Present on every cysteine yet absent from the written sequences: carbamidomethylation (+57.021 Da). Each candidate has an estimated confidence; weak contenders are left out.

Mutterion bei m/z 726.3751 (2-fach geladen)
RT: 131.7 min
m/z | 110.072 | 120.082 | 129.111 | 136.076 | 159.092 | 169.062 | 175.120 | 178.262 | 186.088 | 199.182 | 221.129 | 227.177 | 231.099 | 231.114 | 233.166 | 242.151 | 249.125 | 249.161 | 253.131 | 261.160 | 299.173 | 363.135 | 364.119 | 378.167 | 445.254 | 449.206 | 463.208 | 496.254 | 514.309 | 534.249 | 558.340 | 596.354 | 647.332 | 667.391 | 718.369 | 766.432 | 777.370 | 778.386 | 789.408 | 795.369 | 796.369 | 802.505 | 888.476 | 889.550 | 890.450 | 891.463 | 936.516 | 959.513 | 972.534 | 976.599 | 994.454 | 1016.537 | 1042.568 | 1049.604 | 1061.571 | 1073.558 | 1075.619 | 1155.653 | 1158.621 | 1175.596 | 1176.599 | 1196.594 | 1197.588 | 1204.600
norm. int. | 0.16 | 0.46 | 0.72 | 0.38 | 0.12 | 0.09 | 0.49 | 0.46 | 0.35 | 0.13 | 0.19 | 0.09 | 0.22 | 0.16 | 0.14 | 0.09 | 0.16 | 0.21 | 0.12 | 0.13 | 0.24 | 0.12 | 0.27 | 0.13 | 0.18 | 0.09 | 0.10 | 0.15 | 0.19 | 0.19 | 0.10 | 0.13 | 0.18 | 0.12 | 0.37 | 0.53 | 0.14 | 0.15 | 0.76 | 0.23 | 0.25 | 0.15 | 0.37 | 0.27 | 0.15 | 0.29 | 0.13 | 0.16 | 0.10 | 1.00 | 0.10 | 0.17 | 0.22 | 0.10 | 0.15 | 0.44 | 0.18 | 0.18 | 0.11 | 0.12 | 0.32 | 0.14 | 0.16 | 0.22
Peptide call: LYDGLLDDATTVR
How sure: 90%
Formula: C63H102N16O23
Theoretical neutral mass: 1450.7304 Da
Error: +3.6 ppm
Cleavages seen: 5 of 12
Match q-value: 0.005
Protein: Formiminoglutamase protein (hutG, Q2K065)
Protein positions: 51-63
Precursor neutral mass: 1450.736 Da
Stretches of unproven order: L1-Y2, D3-G4, D7-V12
Assignments:
175.120  y1
777.370  y7
890.450  y8
1175.596  y11
449.206  b4
1042.568  y10-H2O
249.161  a2
136.076  immonium Y

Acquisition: Source organism: Rhizobium etli CFN 42. Experimental condition: strain: CFN42; material: bacteroids from root nodules; setting: symbiosis with Phaseolus vulgaris; time: 18 days post-inoculation. The digesting enzyme was trypsin. Instrument: LTQ, HCD.